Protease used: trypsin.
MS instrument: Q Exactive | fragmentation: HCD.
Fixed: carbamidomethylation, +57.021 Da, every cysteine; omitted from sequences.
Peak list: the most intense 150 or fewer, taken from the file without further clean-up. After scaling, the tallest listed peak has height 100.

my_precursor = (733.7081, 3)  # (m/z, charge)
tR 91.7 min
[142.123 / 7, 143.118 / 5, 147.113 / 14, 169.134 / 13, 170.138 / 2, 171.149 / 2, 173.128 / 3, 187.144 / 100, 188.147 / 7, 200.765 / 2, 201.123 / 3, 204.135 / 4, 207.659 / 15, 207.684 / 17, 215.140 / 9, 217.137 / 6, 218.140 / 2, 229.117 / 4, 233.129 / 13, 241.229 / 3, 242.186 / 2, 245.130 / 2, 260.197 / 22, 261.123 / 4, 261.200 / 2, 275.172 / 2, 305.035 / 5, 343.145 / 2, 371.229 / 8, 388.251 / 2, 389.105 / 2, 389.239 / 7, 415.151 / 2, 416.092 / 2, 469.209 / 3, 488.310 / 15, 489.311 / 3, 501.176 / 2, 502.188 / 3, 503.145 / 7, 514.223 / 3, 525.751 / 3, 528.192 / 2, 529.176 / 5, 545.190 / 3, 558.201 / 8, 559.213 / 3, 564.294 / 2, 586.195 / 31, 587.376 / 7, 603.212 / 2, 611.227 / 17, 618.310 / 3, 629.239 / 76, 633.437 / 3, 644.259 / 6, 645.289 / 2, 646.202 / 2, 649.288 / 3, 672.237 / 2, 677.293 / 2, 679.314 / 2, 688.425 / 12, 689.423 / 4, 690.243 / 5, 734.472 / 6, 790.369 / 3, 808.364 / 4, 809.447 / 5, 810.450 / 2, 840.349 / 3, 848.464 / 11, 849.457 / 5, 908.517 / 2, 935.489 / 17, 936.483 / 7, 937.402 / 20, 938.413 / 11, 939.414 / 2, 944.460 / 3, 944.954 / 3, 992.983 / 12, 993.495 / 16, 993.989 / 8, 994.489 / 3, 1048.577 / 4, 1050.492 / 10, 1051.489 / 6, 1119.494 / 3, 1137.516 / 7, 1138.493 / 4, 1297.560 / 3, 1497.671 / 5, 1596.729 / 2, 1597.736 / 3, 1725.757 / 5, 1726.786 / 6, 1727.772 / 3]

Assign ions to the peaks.
147.11  y1 +K
260.20  y2 +L
389.24  y3 +E
488.31  y4 +V
587.38  y5 +V
688.43  y6 +T
848.46  y7 +C
935.49  y8 +S
1048.58  y9 +L
944.46  y15 2+
992.98  y16 2+ +P
215.14  b2 +TI
242.19  y2-H2O
371.23  y3-H2O
187.14  a2
564.29  internal-PYFR
808.36  internal-PYFRDE
188.15  a2 13C
261.20  y2 13C
489.31  y4 13C
689.42  y6 13C
944.95  y15 2+ 13C

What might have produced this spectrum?
TIPYFRDEELSCTVVELK
Match confidence: near certain

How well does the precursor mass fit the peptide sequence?
Compared with the calculated m/z (733.7049), the error amounts to +4.3 ppm.